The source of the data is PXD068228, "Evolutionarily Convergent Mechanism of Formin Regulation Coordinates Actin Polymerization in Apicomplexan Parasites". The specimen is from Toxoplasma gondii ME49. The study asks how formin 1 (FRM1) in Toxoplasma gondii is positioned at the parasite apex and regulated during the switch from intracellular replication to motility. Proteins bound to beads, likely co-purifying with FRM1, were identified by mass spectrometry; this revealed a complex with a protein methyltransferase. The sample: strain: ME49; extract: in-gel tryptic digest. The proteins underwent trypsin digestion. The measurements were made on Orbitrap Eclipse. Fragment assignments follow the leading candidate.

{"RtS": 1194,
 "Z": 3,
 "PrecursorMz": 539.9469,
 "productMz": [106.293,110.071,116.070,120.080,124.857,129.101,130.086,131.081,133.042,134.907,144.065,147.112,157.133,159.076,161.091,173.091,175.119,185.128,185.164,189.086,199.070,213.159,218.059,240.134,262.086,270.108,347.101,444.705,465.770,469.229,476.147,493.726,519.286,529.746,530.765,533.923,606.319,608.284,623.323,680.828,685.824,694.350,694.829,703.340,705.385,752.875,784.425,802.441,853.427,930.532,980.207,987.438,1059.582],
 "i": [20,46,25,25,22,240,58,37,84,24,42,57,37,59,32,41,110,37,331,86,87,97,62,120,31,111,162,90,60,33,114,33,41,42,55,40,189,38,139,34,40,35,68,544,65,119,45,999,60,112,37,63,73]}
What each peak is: 175.119 -> y1+, 519.286 -> y5+, 606.319 -> y6+, 705.385 -> y7+, 802.441 -> y8+, 930.532 -> y9+, 465.770 -> y9++, 1059.582 -> y10+, 623.323 -> y12++, 703.340 -> y13++, 469.229 -> y13+++, 752.875 -> y14++, 213.159 -> b2+, 784.425 -> y8-H2O+, 694.829 -> y13-NH3++, 185.164 -> a2+, 218.059 -> internal-C(cam)G, 347.101 -> internal-C(cam)GE, 476.147 -> internal-C(cam)GEE, 133.042 -> imm C(cam)
Best hit: IVC(cam)GEEKPVSSSVAR, 99%
Modifications: carbamidomethylation on C3; Calculated mass: 1616.8192 Da; Cleavages seen: 10 of 14; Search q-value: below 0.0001; Protein: Protein kinase domain-containing protein (TGME49_245580, S8ERI8); Position in protein: 1753-1767; Residues whose order the peaks leave open: G4-E5, S11-A14